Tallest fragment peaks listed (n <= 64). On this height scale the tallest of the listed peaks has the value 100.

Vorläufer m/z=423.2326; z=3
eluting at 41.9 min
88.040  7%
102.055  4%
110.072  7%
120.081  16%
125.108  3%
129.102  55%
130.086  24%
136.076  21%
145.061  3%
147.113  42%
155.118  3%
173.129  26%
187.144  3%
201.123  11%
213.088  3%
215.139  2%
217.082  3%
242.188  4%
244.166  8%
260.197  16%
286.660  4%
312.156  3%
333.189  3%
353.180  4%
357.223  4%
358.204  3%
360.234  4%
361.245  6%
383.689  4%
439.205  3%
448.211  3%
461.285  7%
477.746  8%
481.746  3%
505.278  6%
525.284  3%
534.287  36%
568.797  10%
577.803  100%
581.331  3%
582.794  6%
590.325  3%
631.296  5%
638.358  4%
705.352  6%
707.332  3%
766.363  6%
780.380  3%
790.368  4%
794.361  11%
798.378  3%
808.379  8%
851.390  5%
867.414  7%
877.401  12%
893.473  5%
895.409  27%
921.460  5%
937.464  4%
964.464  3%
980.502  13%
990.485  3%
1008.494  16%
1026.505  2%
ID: LSIRC[Carbamidomethyl]GGYTLK
Assignment confidence: 99%
Calculated monoisotopic mass: 1266.6754 Da
Protein match: Nuclear autoantigen Sp-100 (SP100, P23497)
Peak identities:
ion	m/z
y1-H2O	129.102
y1-NH3	130.086
immonium Y	136.076
y1	147.113
a2	173.129
int(TL-CO)	187.144
b2	201.123
int(TL)	215.139
y2-H2O	242.188
y2	260.197
int(SIR)	357.223
y3	361.245
y8^2	477.746
y9-H2O^2	525.284
y9^2	534.287
y10-H2O^2	568.797
y10^2	577.803
y5	581.331
y7	798.378
y8-NH3	937.464
a9	980.502
b9-H2O	990.485
b9	1008.494

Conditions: Sample: Homo sapiens. Sample details: strain: U2OS; treatment: hydroxyurea; time: 24 h; extract: His10-SUMO-2 conjugate purification (denaturing). The digest was prepared with trypsin. Note that fragmentation was by HCD.